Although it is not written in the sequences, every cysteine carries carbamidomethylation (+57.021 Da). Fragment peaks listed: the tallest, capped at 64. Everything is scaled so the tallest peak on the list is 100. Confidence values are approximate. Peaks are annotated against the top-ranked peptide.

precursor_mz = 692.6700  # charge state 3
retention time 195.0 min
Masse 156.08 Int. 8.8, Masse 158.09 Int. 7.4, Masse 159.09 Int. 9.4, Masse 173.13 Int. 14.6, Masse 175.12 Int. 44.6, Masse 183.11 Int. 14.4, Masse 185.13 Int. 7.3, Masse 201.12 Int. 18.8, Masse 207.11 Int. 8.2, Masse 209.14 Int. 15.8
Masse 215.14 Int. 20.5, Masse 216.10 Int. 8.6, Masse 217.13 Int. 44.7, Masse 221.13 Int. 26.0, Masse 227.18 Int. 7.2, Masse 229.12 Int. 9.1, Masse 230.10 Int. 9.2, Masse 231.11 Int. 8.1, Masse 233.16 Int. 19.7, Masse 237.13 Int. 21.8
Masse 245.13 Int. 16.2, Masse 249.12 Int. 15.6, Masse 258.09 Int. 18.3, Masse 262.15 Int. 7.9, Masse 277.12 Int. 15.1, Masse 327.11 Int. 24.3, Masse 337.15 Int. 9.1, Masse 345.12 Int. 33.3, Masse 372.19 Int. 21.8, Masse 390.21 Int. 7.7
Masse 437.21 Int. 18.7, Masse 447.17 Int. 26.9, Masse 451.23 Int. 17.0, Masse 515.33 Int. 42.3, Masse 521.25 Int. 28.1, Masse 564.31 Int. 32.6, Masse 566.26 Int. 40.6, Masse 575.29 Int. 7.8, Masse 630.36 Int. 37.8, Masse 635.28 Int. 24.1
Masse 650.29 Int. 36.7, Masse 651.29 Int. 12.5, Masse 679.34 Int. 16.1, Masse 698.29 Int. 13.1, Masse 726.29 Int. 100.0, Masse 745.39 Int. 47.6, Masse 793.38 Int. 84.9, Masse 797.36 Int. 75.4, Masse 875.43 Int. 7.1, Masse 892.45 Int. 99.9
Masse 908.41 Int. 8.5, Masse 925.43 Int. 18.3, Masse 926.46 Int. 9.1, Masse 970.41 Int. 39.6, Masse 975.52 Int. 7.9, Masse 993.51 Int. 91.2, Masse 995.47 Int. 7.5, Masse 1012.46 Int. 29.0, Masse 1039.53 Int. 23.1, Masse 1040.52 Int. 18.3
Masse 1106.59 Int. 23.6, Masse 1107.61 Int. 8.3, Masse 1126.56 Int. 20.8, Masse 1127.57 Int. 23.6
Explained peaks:
m/z 175.12: y(1) +R
m/z 515.33: y(4) +LLN
m/z 630.36: y(5) +D
m/z 745.39: y(6) +D
m/z 892.45: y(7) +F
m/z 993.51: y(8) +T
m/z 1106.59: y(9) +L
m/z 237.13: b(2) +HV
m/z 437.21: b(4) +EA
m/z 566.26: b(5) +E
m/z 726.29: b(6) +C
m/z 970.41: b(8) +PF
m/z 158.09: y(1)-NH3
m/z 875.43: y(7)-NH3
m/z 209.14: a(2)
m/z 698.29: a(6)
m/z 201.12: int VE-CO
m/z 215.14: int LT
m/z 217.13: int PF-CO
m/z 221.13: int TF-CO
m/z 227.18: int LL
m/z 229.12: int VE
m/z 230.10: int CP-CO
m/z 231.11: int TF-H2O
m/z 245.13: int PF
m/z 249.12: int TF
m/z 258.09: int CP
Top hit: HVEAECPFLTFDDLLNR (99%)
Modified residues: only the fixed ones
Molecular formula: C92H138N24O29S
Calculated mass: 2074.9782 Da
Share of listed intensity explained: 53%
Bonds covered: 11 of 16
Species: Homo sapiens
Residues whose order the peaks leave open: H1-V2, E3-A4, P7-F8, L14-N16

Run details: The sample is from Homo sapiens. The sample: material: colon mucosa biopsy (sigmoid); clinical group: ulcerative colitis (non-inflamed tissue); method: nanoLC C18, Q Exactive Plus, positive DDA, label-free. Dissociation method: HCD.